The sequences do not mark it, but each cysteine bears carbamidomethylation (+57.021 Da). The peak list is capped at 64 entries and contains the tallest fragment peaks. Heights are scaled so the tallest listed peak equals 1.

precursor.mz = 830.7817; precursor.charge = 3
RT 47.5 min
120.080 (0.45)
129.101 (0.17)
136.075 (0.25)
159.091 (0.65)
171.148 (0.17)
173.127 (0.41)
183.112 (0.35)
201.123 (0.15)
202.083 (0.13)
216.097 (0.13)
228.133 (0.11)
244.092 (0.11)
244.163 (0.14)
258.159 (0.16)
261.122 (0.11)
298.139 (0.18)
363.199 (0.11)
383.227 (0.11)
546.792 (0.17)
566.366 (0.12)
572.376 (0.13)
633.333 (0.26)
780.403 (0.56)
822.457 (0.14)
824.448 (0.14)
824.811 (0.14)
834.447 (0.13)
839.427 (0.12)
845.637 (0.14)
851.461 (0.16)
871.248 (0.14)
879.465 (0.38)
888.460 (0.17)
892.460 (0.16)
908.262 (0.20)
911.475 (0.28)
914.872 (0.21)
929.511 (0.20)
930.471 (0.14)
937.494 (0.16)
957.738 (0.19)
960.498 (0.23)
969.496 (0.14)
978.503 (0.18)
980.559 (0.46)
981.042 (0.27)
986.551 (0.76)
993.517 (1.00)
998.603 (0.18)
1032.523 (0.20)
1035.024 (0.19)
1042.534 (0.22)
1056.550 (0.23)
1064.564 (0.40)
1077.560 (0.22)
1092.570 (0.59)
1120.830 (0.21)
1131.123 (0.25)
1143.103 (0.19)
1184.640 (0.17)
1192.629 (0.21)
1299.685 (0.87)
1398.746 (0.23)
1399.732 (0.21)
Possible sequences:
- RVVYDFVNVVN(+0.98)GEANLQQALIK (90%)
Modifications: deamidation on N11
Share of listed intensity explained: 37%
Precursor neutral mass: 2489.323 Da
Stretches of unproven order: R1-D5, G12-E13, A14-N15, L16-Q17, Q18-K22
Labelled peaks: 572.376 -> y5, 998.603 -> y9, 1184.640 -> y11, 1299.685 -> y12, 1398.746 -> y13, 929.511 -> y17(2+), 633.333 -> b5, 780.403 -> b6, 879.465 -> b7, 993.517 -> b8, 1092.570 -> b9, 546.792 -> b9(2+), 839.427 -> b15(2+), 129.101 -> y1-H2O, 978.503 -> y18-NH3(2+), 120.080 -> b2-NH3(2+), 136.075 -> Y immonium

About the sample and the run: Enzyme: trypsin. The measurements used LTQ Orbitrap Elite as the mass spectrometer and HCD for fragmentation.